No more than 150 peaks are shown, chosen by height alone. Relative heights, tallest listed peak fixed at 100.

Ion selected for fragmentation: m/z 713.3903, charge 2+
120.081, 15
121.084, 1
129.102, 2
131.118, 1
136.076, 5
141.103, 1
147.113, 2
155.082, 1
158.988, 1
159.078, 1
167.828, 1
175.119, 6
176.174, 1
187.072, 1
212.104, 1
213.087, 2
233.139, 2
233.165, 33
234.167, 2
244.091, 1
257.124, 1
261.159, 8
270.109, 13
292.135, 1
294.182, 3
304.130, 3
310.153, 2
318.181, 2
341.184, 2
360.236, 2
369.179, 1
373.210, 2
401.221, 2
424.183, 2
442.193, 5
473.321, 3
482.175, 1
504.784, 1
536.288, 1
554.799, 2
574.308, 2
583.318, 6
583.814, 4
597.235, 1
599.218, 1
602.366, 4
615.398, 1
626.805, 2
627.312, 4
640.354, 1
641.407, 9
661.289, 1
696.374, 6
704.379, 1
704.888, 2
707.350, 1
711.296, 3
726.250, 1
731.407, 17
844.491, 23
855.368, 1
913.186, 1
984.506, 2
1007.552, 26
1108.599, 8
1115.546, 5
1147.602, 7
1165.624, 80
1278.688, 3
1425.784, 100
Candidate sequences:
* FIGTYLEELGKR (0.99)
Mods: none; Molecular formula: C66H104N16O19; Calculated monoisotopic mass: 1424.7664 Da; Precursor error: -0.2 ppm; Explained intensity: 78%; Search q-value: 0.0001; Precursor neutral mass: 1424.766 Da
Labelled peaks: 120.081 is immonium F, 121.084 is immonium F isotope, 136.076 is immonium Y, 159.078 is int GT, 175.119 is y1, 233.165 is a2, 234.167 is a2 isotope, 261.159 is b2, 318.181 is b3, 360.236 is y3, 401.221 is b4-H2O, 473.321 is y4, 554.799 is y9^2+, 574.308 is y10-H2O^2+, 583.318 is y10^2+, 602.366 is y5, 704.379 is precursor-H2O^2+, 731.407 is y6, 844.491 is y7, 1007.552 is y8, 1108.599 is y9, 1147.602 is y10-H2O, 1165.624 is y10, 1425.784 is precursor

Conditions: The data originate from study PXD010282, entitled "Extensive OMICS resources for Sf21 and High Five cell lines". Species listed for the study: Spodoptera frugiperda and Trichoplusia ni. Conditions of this sample: strain: High Five; material: cells; extract: tryptic peptides, high pH reversed-phase prefractionated; method: MaxQuant Andromeda peak list, HCD FTMS. The proteins underwent trypsin digestion. The software merged each recognised isotope cluster into one peak at charge 1.